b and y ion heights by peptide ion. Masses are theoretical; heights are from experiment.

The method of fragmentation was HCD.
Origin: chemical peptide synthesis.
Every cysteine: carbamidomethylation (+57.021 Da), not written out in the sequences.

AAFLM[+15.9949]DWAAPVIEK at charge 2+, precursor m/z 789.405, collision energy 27
143.08[0.040] = b2; 147.11[0.110] = y1; 276.16[0.300] = y2; 290.15[0.840] = b3; 389.24[0.280] = y3; 403.23[0.200] = b4; 550.27[0.170] = b5; 585.36[1.000] = y5
588.29[0.180] = y10(2+); 644.83[0.300] = y11(2+); 656.40[0.650] = y6; 665.30[0.120] = b6; 718.37[0.250] = y12(2+); 727.43[0.760] = y7; 753.89[0.060] = y13(2+); 851.38[0.200] = b7
913.51[0.410] = y8; 922.41[0.180] = b8; 993.45[0.190] = b9; 1028.54[0.790] = y9; 1175.58[0.740] = y10; 1288.66[0.170] = y11

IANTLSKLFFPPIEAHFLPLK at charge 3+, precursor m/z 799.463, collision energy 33
147.11[0.210] = y1; 185.13[0.200] = b2; 260.20[0.050] = y2; 299.17[0.080] = b3; 357.25[0.500] = y3; 377.73[0.030] = y6(2+); 400.22[0.140] = b4; 413.25[0.010] = y7(2+)
470.33[0.100] = y4; 477.77[0.010] = y8(2+); 513.30[0.080] = b5; 582.84[0.160] = y10(2+); 600.34[0.030] = b6; 617.40[0.080] = y5; 631.37[1.000] = y11(2+); 704.90[0.030] = y12(2+)
728.43[0.080] = b7; 754.46[0.100] = y6; 778.44[0.010] = y13(2+); 786.45[0.020] = b14(2+); 825.50[0.140] = y7; 841.51[0.150] = b8; 890.49[0.060] = b16(2+); 954.54[0.160] = y8
964.03[0.030] = b17(2+); 988.58[0.210] = b9; 1020.57[0.020] = b18(2+); 1067.62[0.080] = y9; 1135.65[0.220] = b10; 1142.15[0.010] = y20(2+); 1164.68[0.450] = y10; 1261.73[0.440] = y11
1408.80[0.060] = y12; 1555.87[0.040] = y13

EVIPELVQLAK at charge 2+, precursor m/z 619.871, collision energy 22
229.12[0.480] = b2; 342.20[0.240] = b3; 449.27[1.000] = y8(2+); 459.29[0.030] = y4; 505.82[0.230] = y9(2+); 558.36[0.030] = y5; 671.45[0.020] = y6; 800.49[0.020] = y7
897.54[0.780] = y8; 1010.62[0.060] = y9

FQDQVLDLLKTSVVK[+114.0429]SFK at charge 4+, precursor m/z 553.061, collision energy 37
147.11[0.350] = y1; 276.13[0.700] = b2; 294.18[0.280] = y2; 361.71[0.060] = y5(2+); 381.21[0.580] = y3; 391.16[0.340] = b3; 455.28[0.070] = y11(3+); 519.22[0.660] = b4
569.33[0.280] = y9(2+); 618.29[0.500] = b5; 623.35[1.000] = y4; 625.88[0.140] = y10(2+); 682.42[0.110] = y11(2+); 722.42[0.540] = y5; 739.93[0.400] = y12(2+); 796.47[0.260] = y13(2+)
821.49[0.160] = y6; 846.01[0.110] = y14(2+); 908.52[0.430] = y7; 1009.57[0.840] = y8; 1137.66[0.320] = y9; 1250.75[0.070] = y10

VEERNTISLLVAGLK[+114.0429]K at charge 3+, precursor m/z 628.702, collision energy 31
147.11[0.140] = y1; 229.12[0.130] = b2; 365.18[0.060] = b6(2+); 365.23[0.050] = y6(2+); 389.25[0.210] = y2; 421.78[0.030] = y7(2+); 465.24[0.160] = b8(2+); 502.33[0.090] = y3
521.78[0.180] = b9(2+); 559.36[0.730] = y4; 578.32[0.100] = b10(2+); 627.86[0.020] = b11(2+); 630.39[1.000] = y5; 729.35[0.090] = b6; 729.46[0.660] = y6; 842.55[0.160] = y7
929.47[0.290] = b8; 955.63[0.030] = y8; 1042.55[0.520] = b9; 1155.64[0.290] = b10

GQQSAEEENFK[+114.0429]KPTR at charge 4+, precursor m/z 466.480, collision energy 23
186.09[0.570] = b2; 187.11[0.010] = y3(2+); 251.16[0.020] = y4(2+); 314.15[0.080] = b3; 335.53[0.030] = y7(3+); 372.23[0.060] = y5(2+); 373.22[0.100] = y3; 378.54[0.040] = y8(3+)
401.18[0.070] = b4; 421.55[0.080] = y9(3+); 445.76[0.140] = y6(2+); 464.57[0.070] = y10(3+); 472.22[0.080] = b5; 488.25[0.110] = y11(3+); 501.31[0.030] = y4; 502.79[0.370] = y7(2+)
517.26[0.410] = y12(3+); 559.94[1.000] = y13(3+); 567.31[0.440] = y8(2+); 601.26[0.050] = b6; 631.83[0.500] = y9(2+); 696.35[0.260] = y10(2+); 731.87[0.080] = y11(2+); 775.38[0.040] = y12(2+)

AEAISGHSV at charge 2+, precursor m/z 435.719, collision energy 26
118.09[0.420] = y1; 201.09[0.910] = b2; 205.12[0.170] = y2; 272.12[0.420] = b3; 300.16[0.060] = y6(2+); 342.18[0.090] = y3; 385.21[0.040] = b4; 399.20[0.150] = y4
486.23[0.840] = y5; 599.31[0.380] = y6; 670.35[1.000] = y7; 799.39[0.080] = y8

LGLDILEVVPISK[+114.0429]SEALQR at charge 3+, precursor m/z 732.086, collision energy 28
171.11[0.060] = b2; 175.12[0.030] = y1; 284.20[0.050] = b3; 303.18[0.030] = y2; 399.22[0.300] = b4; 416.26[0.040] = y3; 473.26[0.040] = y7(2+); 487.30[0.060] = y4
512.31[0.170] = b5; 516.78[0.100] = y8(2+); 573.32[0.010] = y9(2+); 616.34[0.050] = y5; 621.84[1.000] = y10(2+); 625.39[0.060] = b6; 671.38[0.230] = y11(2+); 703.37[0.160] = y6
720.91[0.070] = y12(2+); 754.43[0.060] = b7; 785.43[0.200] = y13(2+); 841.98[0.310] = y14(2+); 853.50[0.090] = b8; 898.52[0.060] = y15(2+); 945.51[0.040] = y7; 952.57[0.070] = b9
956.03[0.110] = y16(2+); 1012.57[0.030] = y17(2+); 1032.54[0.120] = y8; 1041.08[0.080] = y18(2+); 1145.63[0.030] = y9; 1242.68[0.450] = y10; 1341.75[0.050] = y11; 1440.82[0.010] = y12

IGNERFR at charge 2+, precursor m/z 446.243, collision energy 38
171.11[0.286] = b2; 175.12[1.000] = y1; 285.16[0.102] = b3; 304.17[0.163] = y4(2+); 322.19[0.367] = y2; 361.19[0.163] = y5(2+); 389.70[0.735] = y6(2+); 414.20[0.082] = b4
478.29[0.082] = y3; 570.30[0.286] = b5; 607.33[0.041] = y4; 717.37[0.082] = b6; 721.37[0.061] = y5; 778.40[0.265] = y6

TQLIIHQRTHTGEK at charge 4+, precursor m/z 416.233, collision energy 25
147.11[0.060] = y1; 217.62[0.010] = y4(2+); 230.11[0.250] = b2; 333.18[0.020] = y3; 343.20[0.030] = b3; 365.19[0.070] = y9(3+); 402.88[0.170] = y10(3+); 414.72[0.020] = y7(2+)
434.22[0.040] = y4; 440.58[0.210] = y11(3+); 456.28[0.010] = b4; 478.27[1.000] = y12(3+); 478.75[0.170] = y8(2+); 505.94[0.010] = b13(3+); 520.96[0.050] = y13(3+); 547.28[0.390] = y9(2+)
603.82[0.660] = y10(2+); 660.36[0.210] = y11(2+); 716.90[0.020] = y12(2+)